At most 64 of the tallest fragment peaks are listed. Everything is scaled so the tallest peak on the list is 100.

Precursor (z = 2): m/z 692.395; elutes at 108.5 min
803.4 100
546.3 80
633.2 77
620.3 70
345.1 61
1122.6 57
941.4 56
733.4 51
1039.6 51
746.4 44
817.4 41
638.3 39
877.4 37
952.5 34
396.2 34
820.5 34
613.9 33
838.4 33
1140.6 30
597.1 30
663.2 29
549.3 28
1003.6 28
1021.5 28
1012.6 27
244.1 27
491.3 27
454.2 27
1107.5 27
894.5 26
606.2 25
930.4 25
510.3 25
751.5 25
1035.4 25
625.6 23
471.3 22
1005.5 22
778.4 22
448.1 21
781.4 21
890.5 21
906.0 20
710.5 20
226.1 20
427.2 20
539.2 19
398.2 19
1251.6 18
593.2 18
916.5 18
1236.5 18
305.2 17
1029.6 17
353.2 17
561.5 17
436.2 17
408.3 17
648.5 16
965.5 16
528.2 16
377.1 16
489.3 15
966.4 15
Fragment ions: y2-H2O = 226.1, y2 = 244.1, y3 = 345.1, b5-H2O = 436.2, b5 = 454.2, y5 = 489.3, y6-H2O = 528.2, y6 = 546.3, b6-H2O = 549.3, b7-H2O = 620.3, y7 = 633.2, b7 = 638.3, b8-H2O = 733.4, y8 = 746.4, b8 = 751.5, y9 = 817.4, b9 = 838.4, y10 = 930.4, b11 = 952.5, y11-NH3 = 1012.6, b12-H2O = 1021.5, y11 = 1029.6, b12 = 1039.6, b13-H2O = 1122.6, b13 = 1140.6
Suggested sequence: SAPVVLALSGGSTPK (good)
PTMs: none; Cleavages seen: 10 of 14; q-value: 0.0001; Precursor neutral mass: 1382.775 Da; Order not shown by the fragments: S1-V4, P14-K15

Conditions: Sample organism: Leishmania donovani. Experimental condition: strain: HU3; material: promastigote cells; time: mid-logarithmic growth phase; medium: RPMI with 10% fetal bovine serum and hemin. Enzymatic digestion was performed using trypsin. Spectrometer: LTQ Orbitrap Velos. Expect fragment mass errors of up to 0.5 m/z.